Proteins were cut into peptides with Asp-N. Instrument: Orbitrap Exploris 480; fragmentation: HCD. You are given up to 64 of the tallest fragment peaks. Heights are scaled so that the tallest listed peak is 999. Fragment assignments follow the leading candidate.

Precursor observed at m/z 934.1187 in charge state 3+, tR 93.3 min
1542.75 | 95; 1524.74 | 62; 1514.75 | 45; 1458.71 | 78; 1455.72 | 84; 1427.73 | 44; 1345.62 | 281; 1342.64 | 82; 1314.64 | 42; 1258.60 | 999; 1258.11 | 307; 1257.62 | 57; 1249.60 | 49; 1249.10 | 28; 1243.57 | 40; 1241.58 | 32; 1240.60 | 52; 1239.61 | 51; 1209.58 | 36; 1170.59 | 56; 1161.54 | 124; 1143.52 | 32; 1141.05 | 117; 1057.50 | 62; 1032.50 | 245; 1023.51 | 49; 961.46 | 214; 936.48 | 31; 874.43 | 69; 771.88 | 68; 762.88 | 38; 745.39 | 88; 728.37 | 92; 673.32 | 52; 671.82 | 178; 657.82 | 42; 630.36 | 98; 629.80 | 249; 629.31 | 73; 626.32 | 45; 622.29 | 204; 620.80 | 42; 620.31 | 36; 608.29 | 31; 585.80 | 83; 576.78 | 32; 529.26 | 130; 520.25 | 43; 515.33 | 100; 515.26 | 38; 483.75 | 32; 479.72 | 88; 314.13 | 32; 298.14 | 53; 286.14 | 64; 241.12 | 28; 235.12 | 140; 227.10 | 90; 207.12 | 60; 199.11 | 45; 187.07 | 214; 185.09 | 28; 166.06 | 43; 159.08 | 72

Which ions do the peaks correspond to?
515.33  y4+
630.36  y5+ +D
745.39  y6+ +D
874.43  y7+ +E
961.46  y8+ +S
1032.50  y9+ +A
1161.54  y10+ +E
1258.60  y11+ +P
629.80  y11++
1345.62  y12+ +S
673.32  y12++
1458.71  y13+ +L
1141.05  y19++
1209.58  y20++ +H
1258.11  y21++ +P
187.07  b2+ +DA
286.14  b3+ +V
520.25  b5+ +PH
1243.57  b10+
622.29  b10++
1342.64  b11+ +V
671.82  b11++
1455.72  b12+ +L
728.37  b12++
1542.75  b13+ +S
771.88  b13++
1143.52  b20++
620.80  y11-H2O++
1249.10  y21-H2O++
1249.60  y21-NH3++
1524.74  b13-H2O+
762.88  b13-H2O++
159.08  a2+
1314.64  a11+
1427.73  a12+
1514.75  a13+
185.09  internal SP
199.11  internal PE-CO
207.12  internal PH-CO
227.10  internal PE
235.12  internal PH
298.14  internal PEA
314.13  internal SPE

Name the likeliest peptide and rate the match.
DAVPHPRFYC(+57.02)VLSPEASEDDLNRL
Confidence in the match: near certain, 99%

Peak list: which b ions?
b2, b3, b5, b10, b11, b12, b13 and b20.

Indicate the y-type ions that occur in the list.
y4, y5, y6, y7, y8, y9, y10, y11, y12, y13, y19, y20 and y21.

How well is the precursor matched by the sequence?
Compared with the calculated m/z (934.1168), the error amounts to +2.0 ppm.